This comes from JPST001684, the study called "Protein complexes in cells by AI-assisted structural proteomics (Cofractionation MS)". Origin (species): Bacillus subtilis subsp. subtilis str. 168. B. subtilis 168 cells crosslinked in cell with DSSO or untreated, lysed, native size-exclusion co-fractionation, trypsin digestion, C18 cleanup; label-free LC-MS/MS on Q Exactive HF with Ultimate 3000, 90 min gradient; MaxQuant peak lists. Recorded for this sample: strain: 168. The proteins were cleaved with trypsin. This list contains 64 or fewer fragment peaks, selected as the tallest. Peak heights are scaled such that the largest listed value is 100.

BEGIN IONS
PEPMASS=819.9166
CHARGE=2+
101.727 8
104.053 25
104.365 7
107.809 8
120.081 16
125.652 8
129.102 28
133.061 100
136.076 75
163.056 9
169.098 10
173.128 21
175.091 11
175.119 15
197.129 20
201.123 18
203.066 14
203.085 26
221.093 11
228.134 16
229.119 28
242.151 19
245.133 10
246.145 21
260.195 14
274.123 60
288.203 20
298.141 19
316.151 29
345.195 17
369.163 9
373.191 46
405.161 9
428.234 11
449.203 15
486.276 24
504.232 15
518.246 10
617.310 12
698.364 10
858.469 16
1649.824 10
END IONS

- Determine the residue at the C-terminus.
  Asparagine, i.e. N.

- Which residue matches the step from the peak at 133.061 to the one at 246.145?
  Difference 113.084, in line with leucine or isoleucine (L/I) (residue mass 113.084).

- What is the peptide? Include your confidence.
  MAAVMILQGYLDSLN
Assignment confidence: 99%

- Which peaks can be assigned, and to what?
  133.061 (y1), 246.145 (y2), 203.085 (b2), 274.123 (b3), 373.191 (b4), 504.232 (b5), 228.134 (y2-H2O), 229.119 (y2-NH3), 316.151 (y3-NH3), 175.091 (a2), 345.195 (a4), 173.128 (SL-CO internal), 201.123 (SL internal), 203.066 (DS internal), 221.093 (GY internal), 242.151 (LQ internal), 245.133 (MI internal), 449.203 (GYLD internal), 486.276 (MILQ internal), 104.053 (immonium M), 136.076 (immonium Y)

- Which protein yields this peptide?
  Putative pre-16S rRNA nuclease (yrrK, O34634), residues 124 to 138.

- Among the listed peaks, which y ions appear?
  y1 and y2.

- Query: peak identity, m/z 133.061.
  The m/z 133.061 peak is y1, meaning the last residue (N), charge 1+.